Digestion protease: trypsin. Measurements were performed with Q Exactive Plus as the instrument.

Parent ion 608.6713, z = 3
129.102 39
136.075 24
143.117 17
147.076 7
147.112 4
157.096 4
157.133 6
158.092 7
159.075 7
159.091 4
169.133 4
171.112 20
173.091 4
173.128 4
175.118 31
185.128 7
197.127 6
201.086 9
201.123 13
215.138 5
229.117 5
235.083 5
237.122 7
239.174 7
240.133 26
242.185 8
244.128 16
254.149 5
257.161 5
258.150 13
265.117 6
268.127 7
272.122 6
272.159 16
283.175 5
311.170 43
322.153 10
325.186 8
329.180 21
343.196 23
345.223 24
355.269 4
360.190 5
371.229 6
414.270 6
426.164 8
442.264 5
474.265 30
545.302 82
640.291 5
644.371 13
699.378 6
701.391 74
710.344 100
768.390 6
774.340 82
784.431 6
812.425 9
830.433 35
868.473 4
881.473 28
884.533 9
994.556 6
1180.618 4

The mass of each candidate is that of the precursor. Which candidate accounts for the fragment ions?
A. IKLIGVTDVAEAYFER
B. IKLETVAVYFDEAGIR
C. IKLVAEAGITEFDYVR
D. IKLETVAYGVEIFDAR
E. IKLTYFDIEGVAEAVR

E
Totals of matched b and y ions: 3 for A, 5 for B, 3 for C, 4 for D and 12 for E.

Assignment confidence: confident
Annotation:
imm. Y 136.08
y1-NH3 158.09
b3-H2O++ 169.13
y1 175.12
b2 242.19
y2-NH3 257.16
int(AEA) 272.12
y3 345.22
b3 355.27
int(YFD) 426.16
y4 474.27
y5 545.30
y6 644.37
y7 701.39
y8-H2O 812.43
y8 830.43
b7 881.47
b8 994.56
b10 1180.62